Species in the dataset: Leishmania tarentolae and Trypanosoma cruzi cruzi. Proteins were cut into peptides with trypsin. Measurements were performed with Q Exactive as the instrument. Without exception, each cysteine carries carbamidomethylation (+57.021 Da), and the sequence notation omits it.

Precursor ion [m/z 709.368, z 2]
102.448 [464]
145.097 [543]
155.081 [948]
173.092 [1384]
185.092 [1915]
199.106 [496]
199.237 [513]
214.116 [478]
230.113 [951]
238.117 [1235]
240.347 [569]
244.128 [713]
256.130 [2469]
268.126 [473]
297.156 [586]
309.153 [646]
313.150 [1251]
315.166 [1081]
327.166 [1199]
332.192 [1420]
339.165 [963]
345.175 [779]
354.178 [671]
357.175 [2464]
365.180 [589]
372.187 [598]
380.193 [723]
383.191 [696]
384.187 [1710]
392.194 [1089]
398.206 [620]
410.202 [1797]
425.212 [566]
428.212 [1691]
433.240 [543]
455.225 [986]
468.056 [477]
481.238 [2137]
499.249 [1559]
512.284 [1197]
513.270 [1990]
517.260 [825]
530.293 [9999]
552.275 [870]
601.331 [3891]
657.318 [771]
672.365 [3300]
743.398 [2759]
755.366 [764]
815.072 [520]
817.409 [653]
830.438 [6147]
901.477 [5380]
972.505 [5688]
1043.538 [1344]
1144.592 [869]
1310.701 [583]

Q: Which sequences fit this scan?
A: ATTTAAASAAAPTNAK
Match confidence: 0.99

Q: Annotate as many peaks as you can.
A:
* 145.10 = a2
* 155.08 = b2-H2O
* 173.09 = b2
* 199.11 = int. PT
* 214.12 = int. AAA
* 230.11 = int. AAS
* 244.13 = int. TAA
* 256.13 = b3-H2O
* 313.15 = int. PTN
* 315.17 = y3-NH3
* 332.19 = y3
* 345.18 = int. TTAA
* 357.18 = b4-H2O
* 384.19 = int. APTN
* 428.21 = b5-H2O
* 433.24 = y4
* 499.25 = b6-H2O
* 512.28 = y5-H2O
* 513.27 = y5-NH3
* 517.26 = b6
* 530.29 = y5
* 601.33 = y6
* 657.32 = b8-H2O
* 672.37 = y7
* 743.40 = y8
* 817.41 = b10
* 830.44 = y9
* 901.48 = y10
* 972.51 = y11
* 1043.54 = y12
* 1144.59 = y13